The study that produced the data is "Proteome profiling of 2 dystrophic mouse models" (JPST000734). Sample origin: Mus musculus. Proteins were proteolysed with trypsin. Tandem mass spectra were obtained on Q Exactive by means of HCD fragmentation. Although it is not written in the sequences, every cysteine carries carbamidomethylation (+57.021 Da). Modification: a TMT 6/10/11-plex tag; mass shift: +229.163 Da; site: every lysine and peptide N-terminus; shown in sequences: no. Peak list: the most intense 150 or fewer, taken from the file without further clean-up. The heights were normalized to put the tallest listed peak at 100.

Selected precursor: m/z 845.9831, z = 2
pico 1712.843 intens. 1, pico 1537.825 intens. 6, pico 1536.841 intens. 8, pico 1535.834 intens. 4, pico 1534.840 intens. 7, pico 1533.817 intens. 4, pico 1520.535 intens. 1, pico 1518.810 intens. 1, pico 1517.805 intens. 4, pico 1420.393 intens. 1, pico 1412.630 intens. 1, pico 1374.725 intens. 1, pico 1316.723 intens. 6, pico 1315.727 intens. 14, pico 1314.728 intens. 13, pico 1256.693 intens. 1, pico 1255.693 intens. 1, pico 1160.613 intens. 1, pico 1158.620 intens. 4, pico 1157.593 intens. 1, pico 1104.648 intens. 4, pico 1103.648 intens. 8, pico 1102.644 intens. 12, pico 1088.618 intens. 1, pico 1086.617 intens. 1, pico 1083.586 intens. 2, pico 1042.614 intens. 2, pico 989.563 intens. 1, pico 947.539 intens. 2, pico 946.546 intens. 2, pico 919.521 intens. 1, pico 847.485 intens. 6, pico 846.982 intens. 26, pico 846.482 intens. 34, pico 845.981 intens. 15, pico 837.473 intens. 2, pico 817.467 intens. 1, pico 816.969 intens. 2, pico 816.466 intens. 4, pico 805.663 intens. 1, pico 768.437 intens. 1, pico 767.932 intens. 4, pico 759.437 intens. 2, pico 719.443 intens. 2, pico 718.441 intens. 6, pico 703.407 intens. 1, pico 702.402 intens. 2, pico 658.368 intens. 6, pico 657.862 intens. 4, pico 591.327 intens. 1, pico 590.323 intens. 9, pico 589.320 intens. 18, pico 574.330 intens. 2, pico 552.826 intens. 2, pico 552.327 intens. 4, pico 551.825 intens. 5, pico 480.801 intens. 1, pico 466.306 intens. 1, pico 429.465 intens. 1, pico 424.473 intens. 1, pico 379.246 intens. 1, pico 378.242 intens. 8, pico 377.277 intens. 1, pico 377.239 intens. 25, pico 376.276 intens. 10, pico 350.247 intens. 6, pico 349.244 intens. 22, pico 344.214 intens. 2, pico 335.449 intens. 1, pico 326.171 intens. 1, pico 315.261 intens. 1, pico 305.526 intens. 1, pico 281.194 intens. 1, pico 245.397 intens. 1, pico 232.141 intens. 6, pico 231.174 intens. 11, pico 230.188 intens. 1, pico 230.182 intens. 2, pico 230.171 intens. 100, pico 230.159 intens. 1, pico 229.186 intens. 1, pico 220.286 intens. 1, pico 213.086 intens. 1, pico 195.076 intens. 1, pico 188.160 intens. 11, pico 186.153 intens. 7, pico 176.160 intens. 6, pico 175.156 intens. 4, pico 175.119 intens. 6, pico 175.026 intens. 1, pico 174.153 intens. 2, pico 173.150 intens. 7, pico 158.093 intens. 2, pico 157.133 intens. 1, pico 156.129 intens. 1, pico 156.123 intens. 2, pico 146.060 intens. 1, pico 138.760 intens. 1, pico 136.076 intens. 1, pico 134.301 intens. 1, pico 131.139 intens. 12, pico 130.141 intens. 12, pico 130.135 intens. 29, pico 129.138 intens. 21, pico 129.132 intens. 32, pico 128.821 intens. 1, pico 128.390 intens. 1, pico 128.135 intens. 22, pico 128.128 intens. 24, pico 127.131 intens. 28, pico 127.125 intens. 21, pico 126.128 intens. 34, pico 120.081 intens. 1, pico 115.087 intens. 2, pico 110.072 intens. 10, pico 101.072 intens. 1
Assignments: y1 (175.119), y2 (232.141), y4 (718.441), y7 (989.563), y8 (1102.644), y8^2 (551.825), y10 (1314.728), y10^2 (657.862), b1 (377.239), b3 (589.320), b4 (702.402), y1-NH3 (158.093), a1 (349.244), parent-NH3^2 (837.473), parent^2 (845.981), internal PDL (326.171), imm F (120.081), tag ion (230.171), reporter (126.128), reporter (127.125), reporter (127.131), reporter (128.128), reporter (128.135), reporter (129.132), reporter (129.138), reporter (130.135), reporter (130.141), reporter (131.139), tag ion isotope (231.174), a1 isotope (350.247), b1 isotope (378.242), b1 2nd isotope (379.246), y8^2 isotope (552.327), y8^2 2nd isotope (552.826), b3 isotope (590.323), b3 2nd isotope (591.327), y10^2 isotope (658.368), b4 isotope (703.407), y4 isotope (719.443), y8 isotope (1103.648), y8 2nd isotope (1104.648), y10 isotope (1315.727), y10 2nd isotope (1316.723)
Proposed peptide: FPDLAAEKEGR
ID confidence: firm
Modifications: only the fixed ones | Theoretical neutral mass: 1689.9456 Da | Mass error: +3.6 ppm | Explained intensity: 71% | Cleavages seen: 6 of 10 | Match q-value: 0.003 | Protein: Coiled-coil domain-containing protein 25 (Ccdc25, Q78PG9) | Species: Mus musculus | Residues the ladder does not order: P2-D3, A5-E7, K8-E9